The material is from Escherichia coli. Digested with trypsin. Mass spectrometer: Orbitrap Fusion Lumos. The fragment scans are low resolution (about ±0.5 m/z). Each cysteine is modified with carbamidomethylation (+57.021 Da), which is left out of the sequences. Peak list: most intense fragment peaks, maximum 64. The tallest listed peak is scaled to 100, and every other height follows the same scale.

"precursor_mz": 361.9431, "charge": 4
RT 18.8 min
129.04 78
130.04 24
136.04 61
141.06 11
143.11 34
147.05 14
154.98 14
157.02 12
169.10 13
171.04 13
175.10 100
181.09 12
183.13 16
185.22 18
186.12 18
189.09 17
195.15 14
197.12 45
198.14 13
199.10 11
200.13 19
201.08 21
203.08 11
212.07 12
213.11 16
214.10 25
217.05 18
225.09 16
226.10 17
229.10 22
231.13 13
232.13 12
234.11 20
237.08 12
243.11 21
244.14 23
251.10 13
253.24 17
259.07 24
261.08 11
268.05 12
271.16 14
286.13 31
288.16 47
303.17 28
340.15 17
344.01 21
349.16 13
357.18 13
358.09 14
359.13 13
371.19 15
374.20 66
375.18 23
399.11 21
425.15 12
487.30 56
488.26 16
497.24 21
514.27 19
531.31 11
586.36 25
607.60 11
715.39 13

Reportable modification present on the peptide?
No, none to report.

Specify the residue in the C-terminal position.
Arginine, symbol R.

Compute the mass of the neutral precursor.
That works out to 1443.743 Da: (m/z − 1.00728) × 4.

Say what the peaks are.
136.04: b3^2 | 175.10: y1 | 197.12: b2-NH3 | 200.13: b4^2 | 214.10: b2 | 243.11: a3 | 271.16: b3 | 286.13: y2-NH3 | 303.17: y2 | 374.20: y3 | 375.18: y3 13C | 399.11: b4 | 487.30: y4 | 488.26: y4 13C | 514.27: b5 | 586.36: y5 | 715.39: y6

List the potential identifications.
1. GRGQDSEEVIAKR (99%)